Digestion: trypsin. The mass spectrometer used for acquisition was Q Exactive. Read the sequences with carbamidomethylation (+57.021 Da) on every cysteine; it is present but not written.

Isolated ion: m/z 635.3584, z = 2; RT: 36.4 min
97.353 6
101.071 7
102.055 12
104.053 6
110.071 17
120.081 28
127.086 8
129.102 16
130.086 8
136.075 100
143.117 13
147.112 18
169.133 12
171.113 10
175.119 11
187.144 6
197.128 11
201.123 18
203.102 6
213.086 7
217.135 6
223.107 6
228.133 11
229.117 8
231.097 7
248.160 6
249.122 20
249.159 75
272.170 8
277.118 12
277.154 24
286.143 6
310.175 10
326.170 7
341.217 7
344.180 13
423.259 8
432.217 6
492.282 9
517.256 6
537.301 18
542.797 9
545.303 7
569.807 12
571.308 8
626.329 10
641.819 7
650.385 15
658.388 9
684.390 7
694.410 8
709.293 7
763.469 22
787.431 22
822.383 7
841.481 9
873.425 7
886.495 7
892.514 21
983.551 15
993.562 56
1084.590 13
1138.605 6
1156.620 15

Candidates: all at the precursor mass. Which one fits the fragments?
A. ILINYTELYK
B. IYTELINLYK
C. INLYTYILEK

The answer is B, IYTELINLYK.

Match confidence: almost certain, 99%
Explained peaks: 136.075 = Imm-Y; 249.159 = a2+; 993.562 = y8+; 277.154 = b2+; 763.469 = y6+; 892.514 = y7+; 147.112 = y1+; 537.301 = y4+; 129.102 = y1-H2O+; 1156.620 = y9+; 650.385 = y5+; 344.180 = internal TEL; 102.055 = Imm-E; 569.807 = y9-H2O++; 228.133 = internal IN; 310.175 = y2+; 423.259 = y3+; 130.086 = y1-NH3+; 326.170 = internal TEL-H2O; 231.097 = internal TE; 341.217 = internal LIN; 213.086 = internal TE-H2O; 1138.605 = y9-H2O+; 203.102 = internal TE-CO